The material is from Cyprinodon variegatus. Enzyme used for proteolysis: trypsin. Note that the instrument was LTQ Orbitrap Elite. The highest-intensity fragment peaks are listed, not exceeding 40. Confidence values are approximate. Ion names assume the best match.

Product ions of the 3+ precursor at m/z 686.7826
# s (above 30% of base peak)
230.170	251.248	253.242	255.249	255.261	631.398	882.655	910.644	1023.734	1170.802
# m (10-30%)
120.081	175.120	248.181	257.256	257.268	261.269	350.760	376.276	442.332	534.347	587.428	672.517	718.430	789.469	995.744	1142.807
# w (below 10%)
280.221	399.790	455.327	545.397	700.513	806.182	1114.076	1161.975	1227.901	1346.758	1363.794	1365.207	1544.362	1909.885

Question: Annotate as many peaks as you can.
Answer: 376.276 = y1 +K[+229.1629], 534.347 = y3 +SA, 631.398 = y4 +P, 718.430 = y5 +S, 789.469 = y6 +A, 587.428 = b1 +[+229.1629]-K[+229.1629], 700.513 = b2 +I, 350.760 = b2++, 910.644 = b4 +PL, 1023.734 = b5 +L, 1170.802 = b6 +F, 672.517 = a2, 882.655 = a4, 995.744 = a5, 1142.807 = a6, 120.081 = imm. F, 230.170 = tag ion

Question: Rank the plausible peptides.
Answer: [+229.1629]-K[+229.1629]IPLLFVASPSAK[+229.1629]
Confidence in the match: 99%